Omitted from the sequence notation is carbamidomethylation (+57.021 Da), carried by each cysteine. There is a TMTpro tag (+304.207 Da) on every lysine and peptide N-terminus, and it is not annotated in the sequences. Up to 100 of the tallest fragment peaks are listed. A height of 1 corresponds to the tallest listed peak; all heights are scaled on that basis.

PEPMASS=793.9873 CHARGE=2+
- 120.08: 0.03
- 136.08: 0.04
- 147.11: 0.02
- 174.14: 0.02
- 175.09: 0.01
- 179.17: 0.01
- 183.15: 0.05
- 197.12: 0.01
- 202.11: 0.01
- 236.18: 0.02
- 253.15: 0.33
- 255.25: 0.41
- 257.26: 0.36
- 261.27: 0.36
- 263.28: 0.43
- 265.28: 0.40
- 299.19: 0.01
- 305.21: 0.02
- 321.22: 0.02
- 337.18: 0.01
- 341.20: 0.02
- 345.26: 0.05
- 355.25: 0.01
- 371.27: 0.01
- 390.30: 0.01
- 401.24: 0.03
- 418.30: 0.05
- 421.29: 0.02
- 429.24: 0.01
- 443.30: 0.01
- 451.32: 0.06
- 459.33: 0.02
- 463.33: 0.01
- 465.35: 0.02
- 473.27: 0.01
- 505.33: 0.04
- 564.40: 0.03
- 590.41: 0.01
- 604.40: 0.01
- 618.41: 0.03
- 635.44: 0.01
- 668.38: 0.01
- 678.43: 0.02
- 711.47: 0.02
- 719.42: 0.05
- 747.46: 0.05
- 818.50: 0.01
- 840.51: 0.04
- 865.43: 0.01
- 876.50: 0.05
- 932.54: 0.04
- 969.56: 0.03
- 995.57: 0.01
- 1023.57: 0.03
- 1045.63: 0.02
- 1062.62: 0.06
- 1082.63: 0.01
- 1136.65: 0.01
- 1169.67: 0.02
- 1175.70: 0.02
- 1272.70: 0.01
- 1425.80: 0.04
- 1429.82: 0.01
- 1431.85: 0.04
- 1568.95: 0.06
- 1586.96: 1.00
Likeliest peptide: LSLEEFIK
Certainty: 0.90
PTMs: only the fixed ones; Intensity explained: 32%; Protein match: Hippocalcin-like protein 1 (Hpcal1, G3I2K6); Location: 164-171; Taxon: Cricetulus griseus; Measured neutral mass: 1585.960 Da; Residues the ladder does not order: none
Ions assigned:
1586.96	precursor
451.32	y1
418.30	b1
876.50	b5
747.46	b4
505.33	b2
840.51	y4
1023.57	b6
564.40	y2
618.41	b3
120.08	imm(F)
969.56	y5
711.47	y3
1169.67	y7
305.21	whole tag
390.30	a1
1136.65	b7
995.57	a6
1082.63	y6

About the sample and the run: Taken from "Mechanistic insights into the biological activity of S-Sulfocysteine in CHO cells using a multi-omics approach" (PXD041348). Sampled organism(s): Cricetulus griseus. Sample conditions: run type: fraction series; strain: CHO-K1 GS; material: cells; extract: tryptic peptides, high pH reversed-phase fraction; fraction: fraction 3. Protease for the digest: trypsin. Instrument | timsTOF Pro.